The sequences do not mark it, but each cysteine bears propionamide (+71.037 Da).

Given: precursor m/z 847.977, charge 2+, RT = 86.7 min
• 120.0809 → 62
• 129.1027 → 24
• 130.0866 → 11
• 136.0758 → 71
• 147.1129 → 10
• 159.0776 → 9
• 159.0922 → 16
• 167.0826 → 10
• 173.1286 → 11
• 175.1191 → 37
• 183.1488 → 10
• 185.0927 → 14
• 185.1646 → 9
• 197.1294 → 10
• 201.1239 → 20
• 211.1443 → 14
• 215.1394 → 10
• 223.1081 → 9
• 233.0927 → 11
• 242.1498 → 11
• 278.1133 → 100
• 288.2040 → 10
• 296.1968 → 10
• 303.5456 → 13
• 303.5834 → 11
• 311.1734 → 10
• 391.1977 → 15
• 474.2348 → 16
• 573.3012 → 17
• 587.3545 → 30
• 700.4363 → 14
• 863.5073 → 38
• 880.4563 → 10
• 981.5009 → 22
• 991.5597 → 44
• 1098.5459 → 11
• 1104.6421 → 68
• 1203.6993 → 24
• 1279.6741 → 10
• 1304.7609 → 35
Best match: YNITVIQYIGELLR (0.99)
Calculated mass: 1693.9403 Da
Explained intensity: 63%
Cleavages seen: 9 of 13
Protein: long-chain-fatty-acid--CoA ligase (SLC27A2, F1MQP2)
Protein positions: 251-264
Neutral mass: 1693.939 Da
Identified fragments:
• 120.0809 → 62 unassigned
• 129.1027 → 24 unassigned
• 130.0866 → 11 unassigned
• 136.0758 → 71 imm. Y
• 147.1129 → 10 unassigned
• 159.0776 → 9 unassigned
• 159.0922 → 16 unassigned
• 167.0826 → 10 unassigned
• 173.1286 → 11 int TV-CO
• 175.1191 → 37 y1
• 183.1488 → 10 unassigned
• 185.0927 → 14 unassigned
• 185.1646 → 9 unassigned
• 197.1294 → 10 int IT-H2O
• 201.1239 → 20 int TV
• 211.1443 → 14 unassigned
• 215.1394 → 10 int IT
• 223.1081 → 9 unassigned
• 233.0927 → 11 unassigned
• 242.1498 → 11 int IQ
• 278.1133 → 100 b2
• 288.2040 → 10 y2
• 296.1968 → 10 unassigned
• 303.5456 → 13 unassigned
• 303.5834 → 11 unassigned
• 311.1734 → 10 unassigned
• 391.1977 → 15 b3
• 474.2348 → 16 b4-H2O
• 573.3012 → 17 b5-H2O
• 587.3545 → 30 y5
• 700.4363 → 14 y6
• 863.5073 → 38 y7
• 880.4563 → 10 unassigned
• 981.5009 → 22 unassigned
• 991.5597 → 44 y8
• 1098.5459 → 11 unassigned
• 1104.6421 → 68 y9
• 1203.6993 → 24 unassigned
• 1279.6741 → 10 unassigned
• 1304.7609 → 35 y11

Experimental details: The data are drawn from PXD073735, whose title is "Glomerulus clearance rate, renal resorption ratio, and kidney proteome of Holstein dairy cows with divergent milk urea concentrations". Sampled organism(s): Bos taurus. Sample conditions: strain: German Holstein; material: kidney cortex and medulla; medium: total mixed ration, 15% crude protein. Digestion: trypsin. Analysis was carried out on Q Exactive HF.